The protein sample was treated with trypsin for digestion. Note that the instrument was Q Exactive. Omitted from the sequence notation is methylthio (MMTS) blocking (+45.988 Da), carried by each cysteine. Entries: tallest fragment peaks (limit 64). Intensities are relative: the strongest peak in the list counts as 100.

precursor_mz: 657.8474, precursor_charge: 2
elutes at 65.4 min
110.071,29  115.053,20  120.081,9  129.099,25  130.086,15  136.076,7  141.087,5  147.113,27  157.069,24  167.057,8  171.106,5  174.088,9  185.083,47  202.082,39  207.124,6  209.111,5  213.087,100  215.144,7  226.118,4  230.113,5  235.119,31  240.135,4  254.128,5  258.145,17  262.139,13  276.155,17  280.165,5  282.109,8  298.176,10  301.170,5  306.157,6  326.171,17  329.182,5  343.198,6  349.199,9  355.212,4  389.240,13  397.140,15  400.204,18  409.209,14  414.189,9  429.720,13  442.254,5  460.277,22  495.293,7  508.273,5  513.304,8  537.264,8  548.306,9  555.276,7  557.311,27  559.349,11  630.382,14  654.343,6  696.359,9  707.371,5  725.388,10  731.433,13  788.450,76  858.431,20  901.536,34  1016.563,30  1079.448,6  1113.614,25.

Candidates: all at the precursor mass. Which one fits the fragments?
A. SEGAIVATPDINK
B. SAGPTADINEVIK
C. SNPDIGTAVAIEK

Option: C; peptide: SNPDIGTAVAIEK. Tally of matched b and y ions: 1 for A, 1 for B and 13 for C.

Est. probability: 99%
Identified fragments:
ion	m/z
y1-17	130.086
y1	147.113
a2	174.088
b2	202.082
internal PD	213.087
internal GTA	230.113
y2-18	258.145
y2	276.155
b3-17	282.109
internal PDI	326.171
internal GTAV	329.182
internal IGTA	343.198
y3	389.240
y4	460.277
y11-18^2+	548.306
internal PDIGTA	555.276
y11^2+	557.311
y5	559.349
y6	630.382
y7	731.433
y8	788.450
y9	901.536
y10	1016.563
y11	1113.614